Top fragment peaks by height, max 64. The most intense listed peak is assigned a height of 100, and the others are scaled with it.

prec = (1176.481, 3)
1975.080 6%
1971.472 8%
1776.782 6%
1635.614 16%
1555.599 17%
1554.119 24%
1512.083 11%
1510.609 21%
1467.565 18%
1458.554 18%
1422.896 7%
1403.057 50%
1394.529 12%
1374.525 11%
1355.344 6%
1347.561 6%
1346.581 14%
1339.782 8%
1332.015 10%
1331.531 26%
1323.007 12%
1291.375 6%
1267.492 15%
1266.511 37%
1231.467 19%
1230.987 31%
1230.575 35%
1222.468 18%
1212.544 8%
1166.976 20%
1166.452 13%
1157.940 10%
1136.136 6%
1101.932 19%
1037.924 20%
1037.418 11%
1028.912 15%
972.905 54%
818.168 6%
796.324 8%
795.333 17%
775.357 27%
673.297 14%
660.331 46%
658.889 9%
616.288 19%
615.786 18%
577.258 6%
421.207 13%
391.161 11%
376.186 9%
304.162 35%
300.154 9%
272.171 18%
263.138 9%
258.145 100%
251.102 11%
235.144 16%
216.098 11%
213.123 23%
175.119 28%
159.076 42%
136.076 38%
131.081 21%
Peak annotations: 131.081 a2, 136.076 immonium Y, 159.076 b2, 175.119 y1, 216.098 internal-SQ, 235.144 internal-VY-CO, 251.102 internal-YS, 258.145 b3, 263.138 internal-VY, 304.162 y2, 421.207 b4, 577.258 b6-H2O, 615.786 y10 2+, 616.288 y10 2+ iso1, 660.331 y5, 673.297 y11 2+, 775.357 y6, 795.333 y13 2+, 972.905 y16 2+, 1028.912 y17-NH3 2+, 1037.418 y17 2+, 1037.924 y17 2+ iso1, 1101.932 y18 2+, 1157.940 y19-NH3 2+, 1166.452 y19 2+, 1212.544 y10-H2O, 1222.468 y20-NH3 2+, 1230.575 y10, 1230.987 y20 2+, 1266.511 y21 2+, 1394.529 y24-NH3 2+, 1403.057 y24 2+, 1458.554 y25-NH3 2+, 1510.609 y26 2+, 1554.119 y27 2+
Peptide candidates:
* SAVYSSQGSEAEEEEPEEEDDSPRDDNLEER (very high)
Molecular formula: C140H211N39O68
Calculated mass: 3526.4252 Da
Share of listed intensity explained: 72%
Bonds covered: 18 of 30

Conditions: The sample analysed here came from Homo sapiens. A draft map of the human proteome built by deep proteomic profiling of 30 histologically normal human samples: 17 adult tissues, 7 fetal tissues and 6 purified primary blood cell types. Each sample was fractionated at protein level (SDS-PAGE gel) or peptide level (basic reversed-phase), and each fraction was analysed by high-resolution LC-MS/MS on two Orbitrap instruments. Conditions of this sample: clinical group: histologically normal; time: adult; material: testis; extract: basic reversed-phase peptide fractionation; method: basic reversed-phase fractionation, LTQ Orbitrap Elite; fraction: 09. Enzymatic digestion was performed using trypsin. Ion dissociation was performed by HCD.